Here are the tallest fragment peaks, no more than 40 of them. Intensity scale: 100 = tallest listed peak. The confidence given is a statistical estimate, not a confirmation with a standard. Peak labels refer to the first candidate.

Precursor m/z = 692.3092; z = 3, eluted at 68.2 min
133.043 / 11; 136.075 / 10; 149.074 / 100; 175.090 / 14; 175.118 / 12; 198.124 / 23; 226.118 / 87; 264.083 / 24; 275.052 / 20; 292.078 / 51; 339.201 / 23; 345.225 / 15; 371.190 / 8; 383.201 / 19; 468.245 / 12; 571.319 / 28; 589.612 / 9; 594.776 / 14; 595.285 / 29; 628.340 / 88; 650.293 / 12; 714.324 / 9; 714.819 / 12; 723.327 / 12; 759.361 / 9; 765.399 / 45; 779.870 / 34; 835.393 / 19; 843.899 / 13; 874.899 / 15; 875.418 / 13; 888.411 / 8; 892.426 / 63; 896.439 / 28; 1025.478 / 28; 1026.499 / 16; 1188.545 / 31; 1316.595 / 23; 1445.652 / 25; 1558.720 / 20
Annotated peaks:
628.340 y6
226.118 PQ internal
892.426 y15++
292.078 b2
765.399 y7
779.870 y13++
1188.545 y10
595.285 y15+++
896.439 y8
1025.478 y9
571.319 y5
1445.652 y12
264.083 a2
198.124 PQ-CO internal
339.201 PQL internal
1316.595 y11
1558.720 y13
835.393 y14-NH3++
383.201 y7++
345.225 y3
594.776 y10++
843.899 y14++
714.819 y12-NH3++
650.293 y11-NH3++
175.118 y1
468.245 PQLQ[Deamidated] internal
723.327 y12++
133.043 imm(C(cam))
136.075 imm(Y)
714.324 y12-H2O++
759.361 PQLQ[Deamidated]QY internal
371.190 QLQ[Deamidated] internal
ID: MC[Carbamidomethyl]PQLQ[Deamidated]QYEMHGPEGLR
ID confidence: high
Not ruled out: MC[Carbamidomethyl]PQLQQ[Deamidated]YEMHGPEGLR (very low)
Same sequence; the site is what is uncertain.
PTMs: carbamidomethylation on C2 and deamidation on Q6; Elemental formula: C87H135N25O28S3; Intensity explained: 81%; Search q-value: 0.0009; Source protein: Alpha-2-macroglobulin (A2M, P01023); Position in protein: 688-704; Species: Homo sapiens; Precursor neutral mass: 2073.906 Da; Order taken from the database: M1-C2, P13-E14, G15-L16

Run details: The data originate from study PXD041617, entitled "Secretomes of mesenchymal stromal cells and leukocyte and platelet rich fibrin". The sample under study is from Homo sapiens. Recorded for this sample: material: L-PRF conditioned medium; extract: conditioned medium, 3 kDa ultrafiltration. The proteins underwent trypsin digestion. Instrument: LTQ Orbitrap Elite (fragmentation by HCD).